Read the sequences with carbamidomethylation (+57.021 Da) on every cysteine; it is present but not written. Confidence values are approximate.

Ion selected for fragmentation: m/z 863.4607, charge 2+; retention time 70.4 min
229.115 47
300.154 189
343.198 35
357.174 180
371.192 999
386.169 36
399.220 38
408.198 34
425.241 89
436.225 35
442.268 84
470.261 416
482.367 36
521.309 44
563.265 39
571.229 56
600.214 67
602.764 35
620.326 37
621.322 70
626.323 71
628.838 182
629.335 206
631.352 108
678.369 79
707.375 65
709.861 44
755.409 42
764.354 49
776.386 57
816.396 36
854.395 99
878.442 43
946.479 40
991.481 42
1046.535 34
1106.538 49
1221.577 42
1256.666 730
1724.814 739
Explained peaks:
631.352,y6
1046.535,y10
1256.666,y12 +PI
628.838,y12++
678.369,y13++ +V
229.115,b2 +DI
300.154,b3 +A
371.192,b4 +A
470.261,b5 +V
620.326,y12-NH3++
343.198,a4
442.268,a5
629.335,y12++ M+1
Leading candidate: DIAAVPITNAESALQGR, probability 0.90
Mods: none
Calculated mass: 1724.9057 Da
Stretches of unproven order: D1-I2, P6-I7, T8-E11, S12-R17

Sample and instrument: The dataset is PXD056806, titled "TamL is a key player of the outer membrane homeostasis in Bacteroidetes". The sample was taken from Flavobacterium johnsoniae. Experimental condition: medium: CYE medium. Proteolysis: trypsin. The instrument in this experiment was timsTOF Pro.